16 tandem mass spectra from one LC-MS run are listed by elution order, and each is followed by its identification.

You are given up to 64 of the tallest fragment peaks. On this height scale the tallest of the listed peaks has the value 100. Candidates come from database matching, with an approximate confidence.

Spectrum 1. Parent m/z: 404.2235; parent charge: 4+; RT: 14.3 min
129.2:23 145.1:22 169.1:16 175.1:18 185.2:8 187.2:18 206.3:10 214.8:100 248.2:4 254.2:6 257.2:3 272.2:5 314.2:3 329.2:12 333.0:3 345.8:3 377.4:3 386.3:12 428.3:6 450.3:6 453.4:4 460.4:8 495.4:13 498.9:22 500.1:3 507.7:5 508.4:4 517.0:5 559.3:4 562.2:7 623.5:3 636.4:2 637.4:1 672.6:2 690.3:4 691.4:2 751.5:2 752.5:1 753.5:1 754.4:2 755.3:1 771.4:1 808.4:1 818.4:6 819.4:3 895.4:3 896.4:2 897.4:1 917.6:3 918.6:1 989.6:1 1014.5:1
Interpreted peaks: 145.1 a2, 175.1 y1, 185.2 b4++, 214.8 y3++, 272.2 y4++, 314.2 y2-NH3, 345.8 y5++, 428.3 y3, 495.4 y8++, 559.3 y9++, 623.5 y10++, 690.3 y5, 691.4 y5 iso1, 989.6 y8
Best match: TAPVKKPSDFDPRR
Chance of being right: 99%
Error: -2.3 ppm
Neutral mass: 1612.865 Da

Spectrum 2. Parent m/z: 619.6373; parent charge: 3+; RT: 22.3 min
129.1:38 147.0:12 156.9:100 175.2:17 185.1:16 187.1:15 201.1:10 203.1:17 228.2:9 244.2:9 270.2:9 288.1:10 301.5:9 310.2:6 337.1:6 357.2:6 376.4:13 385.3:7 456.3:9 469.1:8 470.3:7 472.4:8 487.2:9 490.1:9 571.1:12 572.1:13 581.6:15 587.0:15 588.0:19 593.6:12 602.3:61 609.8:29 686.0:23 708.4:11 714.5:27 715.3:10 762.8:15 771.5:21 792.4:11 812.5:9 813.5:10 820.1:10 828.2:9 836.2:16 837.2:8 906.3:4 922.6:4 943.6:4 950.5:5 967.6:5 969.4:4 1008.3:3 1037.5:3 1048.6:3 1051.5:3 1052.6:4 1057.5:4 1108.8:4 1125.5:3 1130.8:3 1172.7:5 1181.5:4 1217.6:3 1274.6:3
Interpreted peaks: 129.1 y1-H2O, 147.0 y1, 175.2 a2, 185.1 b2-H2O, 203.1 b2, 288.1 a3, 376.4 y3, 469.1 b5-H2O, 472.4 y8++, 487.2 b5, 572.1 b11++, 587.0 y10++, 602.3 y5, 686.0 y12++, 714.5 y13++, 771.5 y14++, 812.5 y7-NH3, 828.2 y15++, 943.6 y8, 1057.5 y9, 1172.7 y10
Best match: SDLNGPTDNNNIPETKK
Chance of being right: 99%
Error: -0.6 ppm
Neutral mass: 1855.890 Da

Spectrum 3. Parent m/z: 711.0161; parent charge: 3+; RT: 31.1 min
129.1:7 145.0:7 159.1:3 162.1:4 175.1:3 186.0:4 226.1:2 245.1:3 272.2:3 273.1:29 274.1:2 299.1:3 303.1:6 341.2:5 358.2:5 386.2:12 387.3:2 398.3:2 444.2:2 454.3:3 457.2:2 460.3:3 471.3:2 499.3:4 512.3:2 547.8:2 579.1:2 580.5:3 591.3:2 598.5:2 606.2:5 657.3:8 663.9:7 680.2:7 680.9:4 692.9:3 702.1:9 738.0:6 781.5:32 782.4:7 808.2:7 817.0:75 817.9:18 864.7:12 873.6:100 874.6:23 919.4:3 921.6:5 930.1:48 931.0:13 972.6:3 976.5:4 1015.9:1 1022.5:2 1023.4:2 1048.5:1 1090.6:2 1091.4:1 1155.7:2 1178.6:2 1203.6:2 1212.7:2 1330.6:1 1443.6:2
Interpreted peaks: 145.0 b2, 175.1 y1, 245.1 a3, 273.1 b3, 303.1 y2, 358.2 a4, 386.2 b4, 387.3 b4 iso1, 460.3 y8++, 471.3 a5, 499.3 b5, 512.3 b10-H2O++, 606.2 y5, 657.3 b7, 738.0 y13++, 781.5 y14++, 817.0 y15++, 864.7 y16-H2O++ or y16-NH3++, 873.6 y16++, 919.4 y8, 930.1 y17++, 976.5 y9, 1022.5 y19++, 1203.6 y11
Best match: SGQILASDRLNGPSESSEQR
Chance of being right: 99%
Error: -1.7 ppm
Neutral mass: 2130.026 Da

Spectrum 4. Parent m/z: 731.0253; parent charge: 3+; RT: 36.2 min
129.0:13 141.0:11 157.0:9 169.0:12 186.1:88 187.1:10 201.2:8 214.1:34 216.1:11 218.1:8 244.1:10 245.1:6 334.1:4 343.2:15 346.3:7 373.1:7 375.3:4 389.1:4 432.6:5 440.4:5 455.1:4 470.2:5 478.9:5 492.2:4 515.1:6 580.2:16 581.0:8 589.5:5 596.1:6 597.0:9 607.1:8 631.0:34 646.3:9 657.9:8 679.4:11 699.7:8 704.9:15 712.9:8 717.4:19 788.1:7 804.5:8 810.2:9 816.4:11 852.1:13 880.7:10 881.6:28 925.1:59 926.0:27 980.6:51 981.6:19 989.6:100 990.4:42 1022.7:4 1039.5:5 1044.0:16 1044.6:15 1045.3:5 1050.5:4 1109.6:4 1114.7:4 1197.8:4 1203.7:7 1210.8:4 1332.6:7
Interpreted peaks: 129.0 y1-H2O, 186.1 a2, 201.2 y2-NH3, 214.1 b2, 218.1 y2, 244.1 b5++, 343.2 b3, 346.3 y3, 470.2 b5-NH3, 492.2 y4-NH3, 646.3 y5, 657.9 y11-NH3++ or y11-H2O++, 881.6 y15++, 925.1 y16++, 980.6 y17-H2O++, 989.6 y17++
Best match: NVESGEDELTSRLDHYKAK
Chance of being right: 90%
Error: -0.6 ppm
Neutral mass: 2190.054 Da

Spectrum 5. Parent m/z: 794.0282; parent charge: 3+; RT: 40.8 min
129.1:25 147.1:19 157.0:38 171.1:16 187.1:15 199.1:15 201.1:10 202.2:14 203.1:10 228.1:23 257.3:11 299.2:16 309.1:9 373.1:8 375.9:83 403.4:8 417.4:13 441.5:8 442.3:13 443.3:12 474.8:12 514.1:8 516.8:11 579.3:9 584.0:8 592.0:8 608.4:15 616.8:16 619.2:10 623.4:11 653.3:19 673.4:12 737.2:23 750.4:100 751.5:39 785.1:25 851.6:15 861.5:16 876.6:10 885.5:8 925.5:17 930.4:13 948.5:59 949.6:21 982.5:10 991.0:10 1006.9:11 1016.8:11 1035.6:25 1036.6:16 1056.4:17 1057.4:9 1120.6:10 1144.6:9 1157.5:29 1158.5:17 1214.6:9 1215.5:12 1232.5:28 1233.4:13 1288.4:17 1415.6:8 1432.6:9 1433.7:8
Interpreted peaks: 129.1 y1-H2O, 147.1 y1, 202.2 b2, 228.1 y2-H2O, 375.9 y7++, 442.3 y4, 474.8 y9++, 616.8 b11++, 653.3 y6, 673.4 b12++, 750.4 y7, 751.5 y7 iso1, 851.6 y8, 948.5 y9, 949.6 y9 iso1, 982.5 y18++, 1035.6 y10, 1036.6 y10 iso1, 1232.5 b11, 1233.4 b11 iso1, 1432.6 b13, 1433.7 b13 iso1
Best match: SNSQCDSHDEEISPTPPNPVVK
Chance of being right: 90%
Error: -0.9 ppm
Neutral mass: 2379.063 Da

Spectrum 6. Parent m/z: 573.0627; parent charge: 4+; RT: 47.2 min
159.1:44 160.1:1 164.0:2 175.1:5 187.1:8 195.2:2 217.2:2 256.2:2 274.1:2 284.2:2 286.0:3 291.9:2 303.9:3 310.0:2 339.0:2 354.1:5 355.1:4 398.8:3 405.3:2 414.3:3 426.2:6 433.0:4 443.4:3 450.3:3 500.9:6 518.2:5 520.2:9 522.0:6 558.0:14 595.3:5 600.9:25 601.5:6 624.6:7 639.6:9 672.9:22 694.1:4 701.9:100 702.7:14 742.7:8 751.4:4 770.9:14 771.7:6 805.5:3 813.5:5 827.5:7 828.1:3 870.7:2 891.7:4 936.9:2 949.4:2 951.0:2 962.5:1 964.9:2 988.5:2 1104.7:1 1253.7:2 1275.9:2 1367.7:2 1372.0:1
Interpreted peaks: 159.1 y3++, 175.1 y1, 522.0 y9++, 624.6 b11++, 701.9 b12++, 742.7 y13++, 988.5 b9-H2O
Best match: YNQSLVTAELQRLAEKQAAR
Chance of being right: 90%
Error: -0.9 ppm
Neutral mass: 2288.222 Da

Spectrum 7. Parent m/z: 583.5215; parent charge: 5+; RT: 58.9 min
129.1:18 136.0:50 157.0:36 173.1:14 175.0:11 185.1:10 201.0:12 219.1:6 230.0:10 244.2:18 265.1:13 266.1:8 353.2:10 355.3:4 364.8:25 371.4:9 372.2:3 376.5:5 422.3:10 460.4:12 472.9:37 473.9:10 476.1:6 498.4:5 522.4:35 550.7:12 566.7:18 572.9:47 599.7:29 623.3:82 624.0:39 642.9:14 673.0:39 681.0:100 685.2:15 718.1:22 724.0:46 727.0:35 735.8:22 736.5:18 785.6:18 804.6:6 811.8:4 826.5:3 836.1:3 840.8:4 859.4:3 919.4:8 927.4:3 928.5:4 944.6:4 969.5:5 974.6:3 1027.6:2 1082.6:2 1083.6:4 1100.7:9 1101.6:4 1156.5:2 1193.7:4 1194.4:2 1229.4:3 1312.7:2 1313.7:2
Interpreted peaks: 157.0 y1-H2O, 175.0 y1, 353.2 b3-H2O, 371.4 b3, 422.3 y7++, 472.9 y8++, 522.4 y9++, 550.7 b9++, 572.9 y10++ or y16+++, 623.3 y11++, 673.0 y12++, 685.2 b12++ or b19-H2O+++, 727.0 b13-H2O++, 735.8 b13++, 785.6 b14++, 944.6 y8, 969.5 b8, 1082.6 b9-H2O, 1083.6 b9-NH3, 1100.7 b9, 1101.6 b9 iso1, 1312.7 b11, 1313.7 b11 iso1
Best match: KIELDRTIMPDGTVVTTVTTVQSRPR
Chance of being right: 99%
Error: -1.4 ppm
Neutral mass: 2912.571 Da

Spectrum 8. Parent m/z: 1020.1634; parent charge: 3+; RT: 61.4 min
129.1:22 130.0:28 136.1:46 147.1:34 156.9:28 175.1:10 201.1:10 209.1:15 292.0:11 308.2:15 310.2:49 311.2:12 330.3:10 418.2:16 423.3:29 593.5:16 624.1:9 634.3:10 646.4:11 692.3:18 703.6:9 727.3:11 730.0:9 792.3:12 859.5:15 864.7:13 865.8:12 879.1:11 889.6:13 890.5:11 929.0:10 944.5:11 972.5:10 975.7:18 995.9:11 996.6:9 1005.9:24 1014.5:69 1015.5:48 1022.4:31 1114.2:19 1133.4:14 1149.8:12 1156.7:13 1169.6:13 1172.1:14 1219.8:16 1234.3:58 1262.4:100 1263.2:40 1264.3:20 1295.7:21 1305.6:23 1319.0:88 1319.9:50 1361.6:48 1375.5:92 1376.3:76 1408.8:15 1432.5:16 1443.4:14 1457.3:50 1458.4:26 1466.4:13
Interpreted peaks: 129.1 a1 or y1-H2O, 130.0 y1-NH3, 136.1 Imm-Y, 147.1 y1, 310.2 y2, 423.3 y3, 593.5 y5, 646.4 b6, 727.3 b13-H2O++, 730.0 y12++, 944.5 y16++, 972.5 y8, 996.6 a9, 1014.5 p-H2O+++, 1262.4 b22++, 1319.0 b23++, 1375.5 b24++
Best match: RSTSTLYSQFQTAESENRSYEGILYK
Chance of being right: 90%
Error: +0.1 ppm
Neutral mass: 3057.468 Da

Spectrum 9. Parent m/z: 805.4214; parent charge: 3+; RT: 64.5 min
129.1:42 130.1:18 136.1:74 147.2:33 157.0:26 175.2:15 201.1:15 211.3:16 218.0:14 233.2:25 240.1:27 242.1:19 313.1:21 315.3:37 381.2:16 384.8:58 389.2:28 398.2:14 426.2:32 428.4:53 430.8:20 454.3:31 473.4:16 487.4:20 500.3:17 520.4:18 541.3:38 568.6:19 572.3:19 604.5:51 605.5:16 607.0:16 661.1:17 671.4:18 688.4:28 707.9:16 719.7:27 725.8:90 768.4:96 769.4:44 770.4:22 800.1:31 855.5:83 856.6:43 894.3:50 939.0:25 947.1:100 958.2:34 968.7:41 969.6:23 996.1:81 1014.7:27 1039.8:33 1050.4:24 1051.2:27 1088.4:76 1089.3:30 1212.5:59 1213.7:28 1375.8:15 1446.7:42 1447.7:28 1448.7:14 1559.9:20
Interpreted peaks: 129.1 y1-H2O, 136.1 Imm-Y, 147.2 y1, 218.0 y2, 240.1 b2, 315.3 y3, 384.8 y7++, 428.4 y8++, 500.3 b4, 520.4 y10++, 572.3 y5, 607.0 b10++, 671.4 y6, 688.4 b11++, 725.8 y19+++, 768.4 y7, 769.4 y7 iso1, 855.5 y8, 856.6 y8 iso1, 894.3 y16++, 958.2 y17++, 968.7 y9, 969.6 y9 iso1, 1039.8 y18++, 1050.4 b18++, 1088.4 y19++, 1212.5 b10, 1213.7 b10 iso1, 1375.8 b11, 1446.7 b12, 1447.7 b12 iso1, 1559.9 b13
Best match: [Gln->pyro-Glu]-QQPYQMRPSLYALSPVKEPAK
Chance of being right: 99%
Error: -1.7 ppm
Neutral mass: 2413.242 Da

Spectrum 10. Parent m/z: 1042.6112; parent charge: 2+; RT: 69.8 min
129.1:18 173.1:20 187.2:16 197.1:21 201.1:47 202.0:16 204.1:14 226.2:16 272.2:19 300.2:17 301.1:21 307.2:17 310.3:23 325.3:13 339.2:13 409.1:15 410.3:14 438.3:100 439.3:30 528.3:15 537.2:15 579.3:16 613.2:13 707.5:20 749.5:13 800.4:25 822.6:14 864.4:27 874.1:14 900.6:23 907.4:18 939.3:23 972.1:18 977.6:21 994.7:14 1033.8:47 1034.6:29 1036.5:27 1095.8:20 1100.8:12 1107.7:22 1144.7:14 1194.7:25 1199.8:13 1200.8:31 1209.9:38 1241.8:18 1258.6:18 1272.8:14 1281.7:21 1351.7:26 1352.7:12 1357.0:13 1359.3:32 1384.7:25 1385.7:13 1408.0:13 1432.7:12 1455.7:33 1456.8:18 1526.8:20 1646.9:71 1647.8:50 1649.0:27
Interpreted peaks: 226.2 b2, 307.2 b3-H2O, 325.3 b3, 438.3 b4, 439.3 b4 iso1, 579.3 y4, 864.4 y7, 977.6 y8, 1033.8 p-H2O++, 1107.7 b11, 1351.7 y12, 1352.7 y12 iso1, 1646.9 y15, 1647.8 y15 iso1
Best match: KPVIPVVSSTVLPSTYQIR
Chance of being right: 90%
Error: +1.8 ppm
Neutral mass: 2083.208 Da

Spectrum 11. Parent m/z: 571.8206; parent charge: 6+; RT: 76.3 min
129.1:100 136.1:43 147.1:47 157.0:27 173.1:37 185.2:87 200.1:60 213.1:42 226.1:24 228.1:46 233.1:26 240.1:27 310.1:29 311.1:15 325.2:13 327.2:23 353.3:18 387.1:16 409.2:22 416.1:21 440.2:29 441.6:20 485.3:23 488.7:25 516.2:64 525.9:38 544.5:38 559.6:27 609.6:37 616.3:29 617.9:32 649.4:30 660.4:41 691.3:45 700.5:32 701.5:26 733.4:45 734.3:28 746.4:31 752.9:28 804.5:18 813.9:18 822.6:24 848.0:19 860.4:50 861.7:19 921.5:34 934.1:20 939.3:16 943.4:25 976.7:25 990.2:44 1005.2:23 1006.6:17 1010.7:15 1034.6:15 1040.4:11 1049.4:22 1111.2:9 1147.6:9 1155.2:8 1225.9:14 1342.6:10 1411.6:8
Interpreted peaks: 129.1 y1-H2O, 136.1 Imm-Y, 147.1 y1, 185.2 a2, 213.1 b2, 310.1 y2, 327.2 b3, 409.2 y3, 440.2 b4, 488.7 y8++, 649.4 b6-H2O, 733.4 y6, 860.4 b22+++ or b8-H2O, 976.7 y16++ or y8, 1005.2 b17++, 1006.6 b26+++ or a10, 1034.6 b10, 1225.9 b21++
Best match: VLNIVKPNVGHFRELYESILQKDPQVVYK
Chance of being right: 90%
Error: -2.1 ppm
Neutral mass: 3424.880 Da

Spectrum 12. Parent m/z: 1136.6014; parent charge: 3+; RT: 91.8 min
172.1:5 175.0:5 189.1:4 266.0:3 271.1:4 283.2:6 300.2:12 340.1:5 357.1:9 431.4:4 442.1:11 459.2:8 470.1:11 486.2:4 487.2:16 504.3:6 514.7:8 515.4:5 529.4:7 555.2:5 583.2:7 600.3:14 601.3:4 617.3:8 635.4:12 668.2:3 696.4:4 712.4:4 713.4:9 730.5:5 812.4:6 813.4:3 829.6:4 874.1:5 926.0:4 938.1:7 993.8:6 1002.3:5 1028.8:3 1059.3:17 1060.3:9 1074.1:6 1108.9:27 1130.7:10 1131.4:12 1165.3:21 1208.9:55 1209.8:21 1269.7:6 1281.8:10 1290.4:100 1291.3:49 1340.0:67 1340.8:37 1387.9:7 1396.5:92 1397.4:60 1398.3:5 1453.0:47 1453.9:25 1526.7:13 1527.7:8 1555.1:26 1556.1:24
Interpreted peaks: 172.1 b2, 175.0 y1, 271.1 y2-NH3, 283.2 b3-NH3, 300.2 b3, 340.1 b4-NH3, 357.1 b4, 486.2 b5-H2O, 487.2 b5-NH3, 504.3 b5, 514.7 y8++, 529.4 y4, 583.2 y14+++, 600.3 b6-NH3, 601.3 b6-NH3 iso1, 617.3 b6, 635.4 y10++, 712.4 b7-H2O, 713.4 b7-NH3, 730.5 b7, 812.4 b8-NH3, 813.4 b8-NH3 iso1, 829.6 b8, 874.1 y14++, 938.1 y15++, 1002.3 y16++, 1059.3 y17++, 1108.9 y18++, 1130.7 p-H2O+++, 1165.3 y19++, 1208.9 y20++, 1269.7 y10, 1290.4 y21++, 1340.0 y22++, 1396.5 y23++, 1453.0 y24++, 1526.7 y25++, 1555.1 y26++
Best match: NGQGFILVYSLVNQQSFQDIKPMRDQIIR
Chance of being right: 99%
Error: +0.1 ppm
Neutral mass: 3406.782 Da

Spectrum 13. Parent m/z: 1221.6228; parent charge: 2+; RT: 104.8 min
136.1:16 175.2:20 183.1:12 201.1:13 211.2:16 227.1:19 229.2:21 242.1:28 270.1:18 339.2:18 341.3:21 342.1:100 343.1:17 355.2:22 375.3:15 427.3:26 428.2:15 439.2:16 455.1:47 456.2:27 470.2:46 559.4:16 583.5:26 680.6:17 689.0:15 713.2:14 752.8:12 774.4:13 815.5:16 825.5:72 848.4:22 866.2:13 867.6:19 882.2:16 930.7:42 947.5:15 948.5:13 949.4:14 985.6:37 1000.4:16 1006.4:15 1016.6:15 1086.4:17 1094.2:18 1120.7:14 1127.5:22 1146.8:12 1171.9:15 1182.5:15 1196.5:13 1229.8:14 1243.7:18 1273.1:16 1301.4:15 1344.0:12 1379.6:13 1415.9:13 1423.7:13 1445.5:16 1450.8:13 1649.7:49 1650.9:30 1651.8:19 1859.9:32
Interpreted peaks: 175.2 y1, 201.1 a2, 229.2 b2, 342.1 b3, 375.3 y3, 427.3 a4, 455.1 b4, 559.4 y5, 825.5 y15++, 848.4 y8, 882.2 y16++, 930.7 y17++, 985.6 y18-H2O++, 1120.7 b10, 1423.7 y13, 1649.7 y15, 1650.9 y15 iso1, 1859.9 y17
Best match: LDIIQPLPETCEEISSDALTVR
Chance of being right: 99%
Error: -2.0 ppm
Neutral mass: 2441.231 Da

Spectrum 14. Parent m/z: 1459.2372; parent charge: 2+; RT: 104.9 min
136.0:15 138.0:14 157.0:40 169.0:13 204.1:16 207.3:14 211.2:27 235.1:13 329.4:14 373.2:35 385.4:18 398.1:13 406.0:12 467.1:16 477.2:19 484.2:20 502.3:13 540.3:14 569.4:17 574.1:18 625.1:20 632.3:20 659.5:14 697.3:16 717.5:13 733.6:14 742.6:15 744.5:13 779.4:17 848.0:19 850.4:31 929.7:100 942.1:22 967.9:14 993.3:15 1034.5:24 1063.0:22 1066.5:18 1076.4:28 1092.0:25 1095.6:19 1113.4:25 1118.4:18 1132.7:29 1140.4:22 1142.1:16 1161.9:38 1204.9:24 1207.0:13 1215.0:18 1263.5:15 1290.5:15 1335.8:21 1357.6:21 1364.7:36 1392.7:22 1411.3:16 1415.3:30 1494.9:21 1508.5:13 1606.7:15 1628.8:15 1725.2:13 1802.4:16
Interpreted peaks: 136.0 Imm-Y, 207.3 a2, 235.1 b2, 373.2 y3, 398.1 b3, 484.2 y4-H2O, 502.3 y4, 850.4 b7, 929.7 y17++, 1034.5 y19++, 1161.9 y11, 1290.5 y12
Best match: AYYLEPLPLPPEDEEPPAPALLEPEK
Chance of being right: 90%
Error: -3.0 ppm
Neutral mass: 2916.460 Da

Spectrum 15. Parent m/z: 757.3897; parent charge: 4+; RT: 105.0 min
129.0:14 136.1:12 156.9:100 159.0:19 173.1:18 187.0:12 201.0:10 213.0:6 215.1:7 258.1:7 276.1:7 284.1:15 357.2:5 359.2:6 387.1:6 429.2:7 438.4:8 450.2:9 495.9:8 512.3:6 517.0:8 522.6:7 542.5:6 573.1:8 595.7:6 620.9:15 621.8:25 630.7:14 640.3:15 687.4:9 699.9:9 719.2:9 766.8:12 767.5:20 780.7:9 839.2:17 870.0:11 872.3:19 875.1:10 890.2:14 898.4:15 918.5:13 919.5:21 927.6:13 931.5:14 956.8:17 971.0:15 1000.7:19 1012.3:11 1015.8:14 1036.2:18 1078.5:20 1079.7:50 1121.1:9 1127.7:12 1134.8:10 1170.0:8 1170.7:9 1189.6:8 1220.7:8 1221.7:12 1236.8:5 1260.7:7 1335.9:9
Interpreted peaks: 129.0 a2 or y1-H2O, 156.9 b2, 258.1 a3, 357.2 b4, 387.1 y4-NH3, 438.4 y8++, 495.9 y9++, 719.2 y19+++, 780.7 y21+++, 839.2 b16++, 870.0 y15++, 872.3 b9, 919.5 y16++, 1078.5 y19++, 1134.8 y20++, 1170.0 y21++, 1189.6 b12, 1220.7 y22++, 1236.8 y11, 1260.7 a13, 1335.9 y24++
Best match: VGEATETALTCLVEKMNVFDTELKGLSK
Chance of being right: 90%
Error: -1.8 ppm
Neutral mass: 3025.530 Da

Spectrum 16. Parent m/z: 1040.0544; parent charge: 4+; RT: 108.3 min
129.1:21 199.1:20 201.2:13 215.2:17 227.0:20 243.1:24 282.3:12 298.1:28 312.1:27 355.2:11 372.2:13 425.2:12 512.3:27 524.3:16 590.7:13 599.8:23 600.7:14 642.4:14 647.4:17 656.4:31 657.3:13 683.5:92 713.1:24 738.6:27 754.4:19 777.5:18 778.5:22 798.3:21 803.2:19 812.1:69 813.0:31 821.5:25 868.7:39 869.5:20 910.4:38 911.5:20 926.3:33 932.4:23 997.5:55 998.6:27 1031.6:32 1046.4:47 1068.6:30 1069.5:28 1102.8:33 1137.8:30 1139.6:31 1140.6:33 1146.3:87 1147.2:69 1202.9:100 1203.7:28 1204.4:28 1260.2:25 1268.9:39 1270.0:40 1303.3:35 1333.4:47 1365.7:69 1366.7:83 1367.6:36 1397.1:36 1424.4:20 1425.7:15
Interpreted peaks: 129.1 y1-H2O, 215.2 a2, 243.1 b2, 372.2 b3, 512.3 y4, 599.8 b11++, 647.4 b5 or b12-H2O++, 656.4 b12++, 683.5 y13++, 713.1 b13++, 754.4 y6, 777.5 b14++, 910.4 y8, 911.5 y8 iso1, 932.4 y17++, 997.5 y9, 998.6 y9 iso1, 1046.4 y19++, 1068.6 y10, 1102.8 y20++, 1139.6 y11, 1146.3 y21++, 1202.9 y22++, 1268.9 b23++, 1365.7 y13, 1397.1 b25++
Best match: ELEFQKGPTPAILESLISINNKLQQPEAASGVLEYAMK
Chance of being right: 99%
Error: +2.9 ppm
Neutral mass: 4156.188 Da

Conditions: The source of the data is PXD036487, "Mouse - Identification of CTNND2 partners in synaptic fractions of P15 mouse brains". Species sampled: Mus musculus. The study seeks binding partners of the synaptic protein CTNND2 (delta-catenin) in developing synapses. Synaptic membrane fractions from postnatal day 15 mouse brains were immunoprecipitated with an anti-CTNND2 antibody or control rabbit IgG, and the bound proteins were identified by LC-MS/MS. Digestion protease: trypsin. The instrument was Orbitrap Fusion, and the fragmentation method was HCD. Expect fragment mass errors of up to 0.5 m/z.